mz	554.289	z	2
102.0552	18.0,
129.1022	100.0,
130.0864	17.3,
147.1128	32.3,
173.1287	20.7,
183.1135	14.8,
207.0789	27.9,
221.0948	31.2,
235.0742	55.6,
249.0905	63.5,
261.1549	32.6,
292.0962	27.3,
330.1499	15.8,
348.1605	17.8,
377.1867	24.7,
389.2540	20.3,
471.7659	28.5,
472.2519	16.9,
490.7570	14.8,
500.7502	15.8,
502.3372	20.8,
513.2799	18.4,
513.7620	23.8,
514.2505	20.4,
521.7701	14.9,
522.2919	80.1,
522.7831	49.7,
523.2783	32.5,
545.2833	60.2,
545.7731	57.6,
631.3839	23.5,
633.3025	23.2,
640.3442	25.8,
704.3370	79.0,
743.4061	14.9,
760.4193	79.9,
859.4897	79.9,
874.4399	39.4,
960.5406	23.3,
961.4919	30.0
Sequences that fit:
* M[+15.9949]TVEELKNK | 99%
Intensity explained: 60%
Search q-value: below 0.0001
Fragment annotation:
102.0552: immonium E
129.1022: y1-18
130.0864: y1-17
147.1128: y1
221.0948: a2
249.0905: b2
261.1549: y2
330.1499: b3-18
348.1605: b3
389.2540: y3
471.7659: y8-18^2
472.2519: y8-17^2
502.3372: y4
522.2919: parent-64^2
545.2833: parent-18^2
545.7731: parent-17^2
631.3839: y5
743.4061: y6-17
760.4193: y6
859.4897: y7
960.5406: y8

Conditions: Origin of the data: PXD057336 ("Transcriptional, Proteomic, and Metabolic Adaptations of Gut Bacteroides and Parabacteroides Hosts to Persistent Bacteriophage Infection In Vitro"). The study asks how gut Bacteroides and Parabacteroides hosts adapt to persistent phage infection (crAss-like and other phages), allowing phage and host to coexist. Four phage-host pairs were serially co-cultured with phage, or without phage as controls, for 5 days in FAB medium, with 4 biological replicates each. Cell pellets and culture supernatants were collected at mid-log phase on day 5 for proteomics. Pellets and lyophilized supernatants were lysed in SDS/TEAB, reduced with DTT, alkylated with IAA and trypsin-digested on S-Trap columns. 1D nanoLC-MS/MS ran on a 75 cm C18 column with a 140 min gradient on an Orbitrap Exploris 480, top-15 DDA. Peptides were generated by digestion with trypsin. Instrument used: Orbitrap Exploris 480. Fragmentation used: HCD.